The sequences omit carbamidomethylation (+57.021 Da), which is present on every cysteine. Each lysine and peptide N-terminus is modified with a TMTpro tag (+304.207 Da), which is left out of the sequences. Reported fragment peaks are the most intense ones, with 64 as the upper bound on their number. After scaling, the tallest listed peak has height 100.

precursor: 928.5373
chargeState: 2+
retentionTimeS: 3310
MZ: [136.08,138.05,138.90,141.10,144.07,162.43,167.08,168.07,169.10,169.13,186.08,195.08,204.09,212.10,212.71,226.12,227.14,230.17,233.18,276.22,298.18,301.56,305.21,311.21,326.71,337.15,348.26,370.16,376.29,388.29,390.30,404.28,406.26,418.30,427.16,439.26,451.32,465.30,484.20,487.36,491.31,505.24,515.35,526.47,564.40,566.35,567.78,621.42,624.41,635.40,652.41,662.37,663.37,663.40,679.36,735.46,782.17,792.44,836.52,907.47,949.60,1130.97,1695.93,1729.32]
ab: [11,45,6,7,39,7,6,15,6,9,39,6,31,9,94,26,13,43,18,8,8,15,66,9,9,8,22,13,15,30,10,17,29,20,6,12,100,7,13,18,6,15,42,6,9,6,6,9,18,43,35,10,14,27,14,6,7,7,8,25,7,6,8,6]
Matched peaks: intact tag at 305.21, b1+ at 406.26, y1+ at 451.32, a2+ at 465.30, y2+ at 564.40, y3+ at 621.42, b4+ at 679.36, y4+ at 735.46, b5+ at 792.44, y5+ at 836.52, b6+ at 907.47, y6+ at 949.60
Putative IDs: {"TSGELDITNGLK": "99%"}
Formula: C68[13C]14H140N16[15N]4O27
Calculated monoisotopic mass: 1855.0548 Da
Precursor mass error: +2.8 ppm
Matched intensity: 24%
Cleavages seen: 9 of 11
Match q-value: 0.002
Organism: Rattus norvegicus

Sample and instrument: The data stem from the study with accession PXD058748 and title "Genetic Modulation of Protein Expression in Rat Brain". This one is from Rattus norvegicus. Recorded for this sample: material: whole brain. Digested with trypsin. Spectra were recorded on Orbitrap Fusion using HCD fragmentation.